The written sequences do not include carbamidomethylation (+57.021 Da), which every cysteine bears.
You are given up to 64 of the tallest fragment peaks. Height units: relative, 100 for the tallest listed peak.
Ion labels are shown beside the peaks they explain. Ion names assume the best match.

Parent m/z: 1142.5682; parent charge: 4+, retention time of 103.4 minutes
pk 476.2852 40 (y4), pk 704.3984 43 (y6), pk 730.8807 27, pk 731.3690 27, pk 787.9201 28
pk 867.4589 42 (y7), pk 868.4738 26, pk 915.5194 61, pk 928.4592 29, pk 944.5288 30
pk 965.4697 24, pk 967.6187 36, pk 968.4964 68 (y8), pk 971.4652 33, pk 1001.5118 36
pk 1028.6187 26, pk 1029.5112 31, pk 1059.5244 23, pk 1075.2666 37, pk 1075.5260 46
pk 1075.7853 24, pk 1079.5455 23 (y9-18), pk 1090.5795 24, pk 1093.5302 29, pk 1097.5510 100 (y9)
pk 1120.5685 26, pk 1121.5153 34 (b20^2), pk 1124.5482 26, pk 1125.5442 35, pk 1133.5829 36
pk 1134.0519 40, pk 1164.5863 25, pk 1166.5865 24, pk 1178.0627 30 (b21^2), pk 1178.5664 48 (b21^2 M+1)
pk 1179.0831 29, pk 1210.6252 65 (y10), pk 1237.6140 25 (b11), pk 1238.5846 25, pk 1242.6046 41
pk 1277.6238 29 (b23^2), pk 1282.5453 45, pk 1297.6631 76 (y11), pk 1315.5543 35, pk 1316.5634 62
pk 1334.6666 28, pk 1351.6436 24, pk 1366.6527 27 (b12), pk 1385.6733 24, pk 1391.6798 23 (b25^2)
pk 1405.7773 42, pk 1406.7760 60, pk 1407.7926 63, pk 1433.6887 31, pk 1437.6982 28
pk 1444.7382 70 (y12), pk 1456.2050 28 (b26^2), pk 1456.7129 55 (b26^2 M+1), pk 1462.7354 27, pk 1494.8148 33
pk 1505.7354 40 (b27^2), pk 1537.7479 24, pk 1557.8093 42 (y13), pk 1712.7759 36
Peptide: KVADHIGSEHYEVLFNSEEGIQALDEVIFSLETYDITTVR (strong)
Modified residues: none | Backbone bonds with an ion: 16 of 39 | Organism: Homo sapiens | Neutral mass: 4566.244 Da

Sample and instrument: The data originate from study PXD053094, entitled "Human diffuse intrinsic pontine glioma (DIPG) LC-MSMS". The sample analysed here came from Homo sapiens. Sample conditions: material: anti-Flag immunoprecipitate from whole-cell lysate; extract: Flag affinity pull-down, SDS-PAGE gel bands. The proteins had been digested by trypsin. For these measurements the instrument was Q Exactive HF and fragmentation was done by HCD.